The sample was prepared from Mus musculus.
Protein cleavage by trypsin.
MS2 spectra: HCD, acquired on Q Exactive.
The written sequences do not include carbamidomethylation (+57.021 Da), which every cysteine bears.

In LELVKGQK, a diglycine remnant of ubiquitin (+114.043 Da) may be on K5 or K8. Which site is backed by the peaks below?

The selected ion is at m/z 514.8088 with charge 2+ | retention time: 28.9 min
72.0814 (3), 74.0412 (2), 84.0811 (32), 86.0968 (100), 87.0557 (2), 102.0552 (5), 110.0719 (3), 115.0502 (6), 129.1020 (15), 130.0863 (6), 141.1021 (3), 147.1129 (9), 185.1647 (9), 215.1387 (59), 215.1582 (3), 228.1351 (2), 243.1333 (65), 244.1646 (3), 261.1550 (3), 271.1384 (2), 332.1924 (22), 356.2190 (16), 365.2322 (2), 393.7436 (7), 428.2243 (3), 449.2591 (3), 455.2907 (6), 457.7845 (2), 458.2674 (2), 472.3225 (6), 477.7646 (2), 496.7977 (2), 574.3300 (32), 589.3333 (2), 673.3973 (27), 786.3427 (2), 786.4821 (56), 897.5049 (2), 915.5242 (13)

The site turns out to be K5: LELVK[GG]GQK. y(1) at 147.1129 and y(3) at 332.1924 can be explained by K5 but not by K8.

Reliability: secure
Fragment assignments:
- Imm-L/I, 86.0968
- b(2), 243.1333
- a(2), 215.1387
- y(6), 786.4821
- Imm-K-NH3, 84.0811
- y(4), 574.3300
- y(5), 673.3973
- y(3), 332.1924
- b(3), 356.2190
- y(1)-H2O, 129.1020
- y(7), 915.5242
- y(1), 147.1129
- y(6)^2, 393.7436
- b(4), 455.2907
- y(1)-NH3, 130.0863
- Imm-E, 102.0552
- y(7)-H2O^2, 449.2591
- Imm-V, 72.0814
- int. K[GG]GQ, 428.2243
- y(7)^2, 458.2674